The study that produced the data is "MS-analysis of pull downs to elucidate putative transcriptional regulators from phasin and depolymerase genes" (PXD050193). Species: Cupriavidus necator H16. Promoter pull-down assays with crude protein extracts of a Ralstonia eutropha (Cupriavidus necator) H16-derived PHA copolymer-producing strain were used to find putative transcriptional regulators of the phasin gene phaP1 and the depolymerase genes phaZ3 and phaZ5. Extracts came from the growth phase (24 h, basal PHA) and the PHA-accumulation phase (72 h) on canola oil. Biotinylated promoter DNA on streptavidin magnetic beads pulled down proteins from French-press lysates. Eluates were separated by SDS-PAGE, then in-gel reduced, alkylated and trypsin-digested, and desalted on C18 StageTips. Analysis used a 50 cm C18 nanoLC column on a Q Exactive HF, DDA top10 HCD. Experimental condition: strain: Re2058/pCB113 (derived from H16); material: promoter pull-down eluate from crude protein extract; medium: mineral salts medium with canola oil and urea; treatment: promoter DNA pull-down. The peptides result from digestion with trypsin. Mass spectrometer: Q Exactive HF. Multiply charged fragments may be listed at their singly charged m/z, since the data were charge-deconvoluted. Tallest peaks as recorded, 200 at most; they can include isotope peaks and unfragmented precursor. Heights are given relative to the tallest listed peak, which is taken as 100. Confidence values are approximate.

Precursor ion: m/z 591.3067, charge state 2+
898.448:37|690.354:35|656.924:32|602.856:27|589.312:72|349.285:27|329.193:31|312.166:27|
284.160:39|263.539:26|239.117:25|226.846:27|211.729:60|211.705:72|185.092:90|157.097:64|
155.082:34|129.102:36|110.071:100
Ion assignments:
329.193: y(3) +PGR
589.312: y(5) +PY
898.448: y(8) +AHT
185.092: b(2) +SP
284.160: b(3) +V
690.354: b(7)
312.166: y(3)-NH3
157.097: a(2)
155.082: int. PG
110.071: Imm-H
Proposed peptide: SPVAHTPYPGR
Posterior probability: 99%
PTMs: none
Chemical formula: C53H80N16O15
Calculated monoisotopic mass: 1180.5989 Da
Share of listed intensity explained: 62%
Bond coverage: 5 of 10
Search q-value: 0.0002
Observed mass: 1180.599 Da